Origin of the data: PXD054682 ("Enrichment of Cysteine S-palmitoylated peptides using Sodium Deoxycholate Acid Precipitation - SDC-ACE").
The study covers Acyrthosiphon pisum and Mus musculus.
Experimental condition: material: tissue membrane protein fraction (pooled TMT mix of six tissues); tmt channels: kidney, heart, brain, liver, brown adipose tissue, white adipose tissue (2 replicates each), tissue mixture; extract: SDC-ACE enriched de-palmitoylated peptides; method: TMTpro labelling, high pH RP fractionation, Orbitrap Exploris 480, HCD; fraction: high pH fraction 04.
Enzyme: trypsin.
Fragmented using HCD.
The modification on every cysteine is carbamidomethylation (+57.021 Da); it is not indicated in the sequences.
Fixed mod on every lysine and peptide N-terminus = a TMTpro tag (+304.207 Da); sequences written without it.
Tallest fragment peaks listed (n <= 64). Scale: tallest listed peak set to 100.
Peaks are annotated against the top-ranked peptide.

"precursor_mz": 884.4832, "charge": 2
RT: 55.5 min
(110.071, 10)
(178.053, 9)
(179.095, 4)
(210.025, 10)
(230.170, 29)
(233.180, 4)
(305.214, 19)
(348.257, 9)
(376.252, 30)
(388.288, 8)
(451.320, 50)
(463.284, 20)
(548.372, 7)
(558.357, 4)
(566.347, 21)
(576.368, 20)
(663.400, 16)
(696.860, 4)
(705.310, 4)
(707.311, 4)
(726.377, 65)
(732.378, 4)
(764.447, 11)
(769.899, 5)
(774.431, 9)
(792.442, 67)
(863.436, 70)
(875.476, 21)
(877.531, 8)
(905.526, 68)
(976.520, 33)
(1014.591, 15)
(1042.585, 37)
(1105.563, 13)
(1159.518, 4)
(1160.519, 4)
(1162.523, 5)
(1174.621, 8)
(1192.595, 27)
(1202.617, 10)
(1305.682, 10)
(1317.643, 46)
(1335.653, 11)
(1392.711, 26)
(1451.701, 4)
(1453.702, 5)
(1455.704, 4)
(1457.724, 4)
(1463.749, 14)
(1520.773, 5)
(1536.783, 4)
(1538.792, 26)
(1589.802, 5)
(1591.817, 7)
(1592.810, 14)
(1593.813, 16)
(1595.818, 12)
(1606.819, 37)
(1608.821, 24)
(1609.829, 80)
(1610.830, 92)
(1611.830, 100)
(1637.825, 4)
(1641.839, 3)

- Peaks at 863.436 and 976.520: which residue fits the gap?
  They sit 113.084 apart, and that matches leucine or isoleucine (L/I) (residue mass 113.084).

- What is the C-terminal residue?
  Residue: lysine (K).

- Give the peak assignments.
  y1 451.320
y2 566.347
y3 726.377
y4 863.436
y5 976.520
y6 1105.563
y7 1192.595
y8 1305.682
y9 1392.711
y9^2+ 696.860
b1 376.252
b2 463.284
b3 576.368
b4 663.400
b5 792.442
b6 905.526
b7 1042.585
b8 1202.617
b9 1317.643
b3-H2O 558.357
b5-H2O 774.431
a1 348.257
a3 548.372
a5 764.447
a6 877.531
a7 1014.591
a8 1174.621
precursor-H2O^2+ 875.476
immonium H 110.071
tag ion 305.214

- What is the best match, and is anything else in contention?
  ASLSELHCDK 0.99

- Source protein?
  Hemoglobin subunit beta-2 (Hbb-b2, P02089, Mus musculus), residues 87 to 96 (not unique: other genes encoding it, 6).